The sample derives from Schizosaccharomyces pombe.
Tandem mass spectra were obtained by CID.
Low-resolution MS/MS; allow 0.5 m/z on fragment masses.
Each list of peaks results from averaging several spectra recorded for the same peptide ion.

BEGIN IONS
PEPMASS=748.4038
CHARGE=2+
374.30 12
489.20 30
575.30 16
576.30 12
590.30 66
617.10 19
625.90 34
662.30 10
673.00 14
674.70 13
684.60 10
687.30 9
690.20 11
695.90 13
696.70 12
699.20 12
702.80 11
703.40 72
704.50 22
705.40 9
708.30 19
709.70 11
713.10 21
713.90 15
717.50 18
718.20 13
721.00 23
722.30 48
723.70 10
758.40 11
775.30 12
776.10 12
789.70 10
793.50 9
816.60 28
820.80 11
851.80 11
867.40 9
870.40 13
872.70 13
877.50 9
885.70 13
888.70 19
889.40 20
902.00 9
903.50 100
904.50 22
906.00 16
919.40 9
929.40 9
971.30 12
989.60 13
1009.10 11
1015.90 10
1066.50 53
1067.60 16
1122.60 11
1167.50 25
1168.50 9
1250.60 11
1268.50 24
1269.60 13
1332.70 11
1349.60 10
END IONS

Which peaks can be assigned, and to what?
374.30,y3
489.20,y4
590.30,y5
703.40,y6
816.60,y7
903.50,y8
1066.50,y9
1167.50,y10
1268.50,y11
793.50,b7
1122.60,b10
1250.60,b11
1349.60,b12
625.90,y11-H2O++
575.30,b5-H2O
662.30,b6-H2O
775.30,b7-H2O
889.40,b8-NH3
1332.70,b12-NH3
704.50,y6 13C
904.50,y8 13C
1067.60,y9 13C
1168.50,y10 13C
1269.60,y11 13C

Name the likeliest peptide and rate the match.
  LNTTYSLLTDQVK, probability 99%

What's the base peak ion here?
The ion y8 accounts for m/z 903.50: the last 8 residues (SLLTDQVK), charge 1+.